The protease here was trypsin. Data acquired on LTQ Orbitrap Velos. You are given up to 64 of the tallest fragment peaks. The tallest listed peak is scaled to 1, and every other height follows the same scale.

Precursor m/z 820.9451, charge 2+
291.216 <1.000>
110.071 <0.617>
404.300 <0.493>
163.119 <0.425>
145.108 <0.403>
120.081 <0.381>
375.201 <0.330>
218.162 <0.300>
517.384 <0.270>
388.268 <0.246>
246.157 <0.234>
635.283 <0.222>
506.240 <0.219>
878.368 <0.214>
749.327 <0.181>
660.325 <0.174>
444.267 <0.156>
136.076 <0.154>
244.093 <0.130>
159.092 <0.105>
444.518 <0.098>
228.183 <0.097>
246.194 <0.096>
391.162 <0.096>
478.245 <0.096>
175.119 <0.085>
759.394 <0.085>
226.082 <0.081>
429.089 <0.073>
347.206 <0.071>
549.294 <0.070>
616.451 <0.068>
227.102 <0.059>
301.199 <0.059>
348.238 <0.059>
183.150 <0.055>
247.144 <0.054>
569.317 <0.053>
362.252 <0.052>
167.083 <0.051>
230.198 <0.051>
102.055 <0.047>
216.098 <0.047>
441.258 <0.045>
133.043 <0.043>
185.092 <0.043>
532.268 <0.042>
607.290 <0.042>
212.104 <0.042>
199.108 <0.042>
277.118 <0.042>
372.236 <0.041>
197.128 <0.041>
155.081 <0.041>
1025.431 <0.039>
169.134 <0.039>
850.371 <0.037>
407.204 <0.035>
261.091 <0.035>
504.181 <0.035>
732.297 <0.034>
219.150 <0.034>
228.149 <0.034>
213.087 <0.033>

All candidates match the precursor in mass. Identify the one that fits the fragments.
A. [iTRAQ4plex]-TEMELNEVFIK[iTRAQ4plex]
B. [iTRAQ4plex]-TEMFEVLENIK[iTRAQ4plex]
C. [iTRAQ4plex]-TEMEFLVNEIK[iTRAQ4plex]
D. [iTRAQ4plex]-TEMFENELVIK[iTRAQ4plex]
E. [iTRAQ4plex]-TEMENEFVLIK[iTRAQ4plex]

E. Matches among the b and y ions: 6 for A, 5 for B, 6 for C, 7 for D and 11 for E.

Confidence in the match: 99%
Peak labels: 291.216 = y1 | 404.300 = y2 | 517.384 = y3 | 616.451 = y4 | 246.157 = b1 | 375.201 = b2 | 506.240 = b3 | 635.283 = b4 | 749.327 = b5 | 878.368 = b6 | 1025.431 = b7 | 732.297 = b5-NH3 | 218.162 = a1 | 347.206 = a2 | 478.245 = a3 | 607.290 = a4 | 850.371 = a6 | 216.098 = internal EN-CO | 219.150 = internal FV-CO | 226.082 = internal EN-H2O | 244.093 = internal EN | 247.144 = internal FV | 261.091 = internal EM | 277.118 = internal EF | 391.162 = internal NEF | 102.055 = immonium E | 120.081 = immonium F | 145.108 = intact tag